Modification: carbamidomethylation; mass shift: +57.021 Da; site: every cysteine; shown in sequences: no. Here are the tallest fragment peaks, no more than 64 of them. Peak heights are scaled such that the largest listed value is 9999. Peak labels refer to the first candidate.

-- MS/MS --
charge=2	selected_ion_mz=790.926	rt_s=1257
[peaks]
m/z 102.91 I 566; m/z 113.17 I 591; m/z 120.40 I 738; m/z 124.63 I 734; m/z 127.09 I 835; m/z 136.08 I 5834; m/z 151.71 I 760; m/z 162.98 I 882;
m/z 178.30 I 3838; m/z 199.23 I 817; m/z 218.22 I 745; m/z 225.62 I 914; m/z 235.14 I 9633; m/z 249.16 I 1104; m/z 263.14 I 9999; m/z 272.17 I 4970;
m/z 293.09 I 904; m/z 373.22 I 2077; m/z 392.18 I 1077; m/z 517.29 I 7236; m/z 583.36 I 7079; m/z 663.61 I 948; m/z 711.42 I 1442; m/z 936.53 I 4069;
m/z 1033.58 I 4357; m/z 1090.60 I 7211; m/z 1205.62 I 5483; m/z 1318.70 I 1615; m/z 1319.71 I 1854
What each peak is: y2 +PR (272.17) | y3 +T (373.22) | y5 +PL (583.36) | y6 +Q (711.42) | y8 +PQ (936.53) | y9 +P (1033.58) | y9²⁺ (517.29) | y10 +G (1090.60) | y11 +D (1205.62) | y12 +L (1318.70) | b2 +VY (263.14) | a2 (235.14) | internal-YLD (392.18) | immonium Y (136.08) | y12 iso1 (1319.71)
Ranked matches:
#1 VYLDGPPQQPLTPR, probability 99%
Modifications: none | Molecular formula: C72H113N19O21 | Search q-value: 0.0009 | Measured neutral mass: 1579.837 Da | Residues whose order the peaks leave open: V1-Y2, P7-Q8, P10-L11, P13-R14

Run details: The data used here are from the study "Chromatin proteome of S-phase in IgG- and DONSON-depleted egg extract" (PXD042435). The sample analysed here came from Xenopus laevis. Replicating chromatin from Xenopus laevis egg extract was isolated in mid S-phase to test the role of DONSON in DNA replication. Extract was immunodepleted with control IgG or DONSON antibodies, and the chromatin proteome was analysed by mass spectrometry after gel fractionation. Recorded for this sample: material: egg extract replicating chromatin; fraction: band 06. The digesting enzyme was trypsin. MS/MS acquired on Orbitrap Fusion Lumos.